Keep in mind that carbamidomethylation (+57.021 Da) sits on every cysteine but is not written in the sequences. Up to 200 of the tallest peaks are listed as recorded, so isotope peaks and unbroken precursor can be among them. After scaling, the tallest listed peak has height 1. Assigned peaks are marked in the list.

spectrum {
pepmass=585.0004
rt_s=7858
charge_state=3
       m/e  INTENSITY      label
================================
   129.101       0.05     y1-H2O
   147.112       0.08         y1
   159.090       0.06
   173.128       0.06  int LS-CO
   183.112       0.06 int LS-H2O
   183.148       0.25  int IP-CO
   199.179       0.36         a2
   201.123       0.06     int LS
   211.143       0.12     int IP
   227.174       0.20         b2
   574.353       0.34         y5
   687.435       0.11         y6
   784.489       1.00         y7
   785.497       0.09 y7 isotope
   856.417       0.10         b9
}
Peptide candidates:
#1 ILASGDNQGIPILSNIK | 0.90
PTMs: none | Formula: C77H133N21O25 | Calculated monoisotopic mass: 1751.9781 Da | Precursor mass error: +0.7 ppm | Cleavages seen: 6 of 16 | Precursor neutral mass: 1751.979 Da | Residues the ladder does not order: A3-G9, L13-I16

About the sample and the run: Protein cleavage by trypsin. For these measurements the instrument was Q Exactive Plus.